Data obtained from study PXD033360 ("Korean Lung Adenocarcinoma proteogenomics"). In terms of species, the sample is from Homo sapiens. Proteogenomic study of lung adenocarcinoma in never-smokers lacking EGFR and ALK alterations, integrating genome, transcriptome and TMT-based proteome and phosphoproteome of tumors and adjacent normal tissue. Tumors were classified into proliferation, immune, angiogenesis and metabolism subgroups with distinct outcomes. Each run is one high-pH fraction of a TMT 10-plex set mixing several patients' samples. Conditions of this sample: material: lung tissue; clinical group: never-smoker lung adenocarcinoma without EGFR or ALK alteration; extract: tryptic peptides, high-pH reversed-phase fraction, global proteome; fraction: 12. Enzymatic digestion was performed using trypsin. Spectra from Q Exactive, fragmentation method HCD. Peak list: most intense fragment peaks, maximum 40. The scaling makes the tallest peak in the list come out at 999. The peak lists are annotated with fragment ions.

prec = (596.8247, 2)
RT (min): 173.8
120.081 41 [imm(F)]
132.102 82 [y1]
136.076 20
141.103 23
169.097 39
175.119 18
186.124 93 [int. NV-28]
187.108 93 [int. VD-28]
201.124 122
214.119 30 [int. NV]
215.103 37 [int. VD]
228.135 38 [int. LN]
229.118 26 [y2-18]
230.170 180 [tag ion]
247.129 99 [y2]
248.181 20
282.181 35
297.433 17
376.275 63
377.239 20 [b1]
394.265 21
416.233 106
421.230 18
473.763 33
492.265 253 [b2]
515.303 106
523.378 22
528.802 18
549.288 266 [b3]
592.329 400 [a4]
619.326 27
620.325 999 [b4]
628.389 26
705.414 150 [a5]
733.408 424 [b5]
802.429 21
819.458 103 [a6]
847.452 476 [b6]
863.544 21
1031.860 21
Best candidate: (+229.16)-FDGALNVDL
Posterior probability: 99%
Alternative assignments: nothing close
Monoisotopic mass: 1191.6338 Da
Matched intensity: 83%
Backbone bonds with an ion: 8 of 8
Cleavage: one end was not made by the enzyme